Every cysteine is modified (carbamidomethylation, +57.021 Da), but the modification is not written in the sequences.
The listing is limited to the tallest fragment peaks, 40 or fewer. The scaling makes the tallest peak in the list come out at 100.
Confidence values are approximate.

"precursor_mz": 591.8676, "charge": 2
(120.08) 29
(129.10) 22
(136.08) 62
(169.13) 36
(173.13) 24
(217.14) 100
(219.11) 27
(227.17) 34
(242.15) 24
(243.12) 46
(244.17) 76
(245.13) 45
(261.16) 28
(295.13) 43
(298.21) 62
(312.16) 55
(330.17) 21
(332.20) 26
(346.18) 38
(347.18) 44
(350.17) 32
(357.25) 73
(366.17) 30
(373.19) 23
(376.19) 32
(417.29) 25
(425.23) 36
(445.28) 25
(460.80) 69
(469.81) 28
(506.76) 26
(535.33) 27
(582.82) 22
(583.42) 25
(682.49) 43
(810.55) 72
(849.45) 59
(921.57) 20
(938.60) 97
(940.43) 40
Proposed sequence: IMQQVLILPK [very high, 99%]
Calculated monoisotopic mass: 1181.7206 Da
Error: +0.0 ppm
Peak annotations: 217.14 is a2 | 938.60 is y8 | 244.17 is y2 | 357.25 is y3 | 810.55 is y7 | 245.13 is b2 | 682.49 is y6 | 469.81 is y8++ | 535.33 is y9++ | 583.42 is y5 | 373.19 is b3 | 129.10 is y1-H2O | 921.57 is b8-H2O

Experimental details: Sample details: run type: standard. Peptides were fragmented with HCD. Source: synthetic peptides.